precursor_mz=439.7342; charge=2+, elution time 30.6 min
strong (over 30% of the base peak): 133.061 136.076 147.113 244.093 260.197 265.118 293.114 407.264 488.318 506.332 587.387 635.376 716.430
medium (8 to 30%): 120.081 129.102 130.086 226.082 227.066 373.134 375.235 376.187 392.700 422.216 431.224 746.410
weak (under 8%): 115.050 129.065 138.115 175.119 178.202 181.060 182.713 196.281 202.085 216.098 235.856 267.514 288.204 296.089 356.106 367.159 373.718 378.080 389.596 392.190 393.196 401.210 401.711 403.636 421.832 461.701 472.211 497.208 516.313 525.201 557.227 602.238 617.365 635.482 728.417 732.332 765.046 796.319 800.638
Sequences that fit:
1) DQEVFLK [0.99]
PTMs: none; Formula: C40H63N9O13; Monoisotopic mass: 877.4545 Da; Precursor error: -0.8 ppm; Cleavages seen: 5 of 6; Order taken from the database: D1-Q2
Fragment matches:
y5 635.376
b2 244.093
y1 147.113
y4 506.332
y3 407.264
y2 260.197
y6-NH3 746.410
b2-NH3 227.066
b3 373.134
b2-H2O 226.082
p-NH3++ 431.224
y1-NH3 130.086
int. EVF 376.187
F immonium 120.081
y1-H2O 129.102
y5-H2O 617.365
b3-NH3 356.106
a2 216.098
b5-NH3 602.238

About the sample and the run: Experimental condition: run type: standard. Which fragmentation method? HCD. Material: synthetic peptides.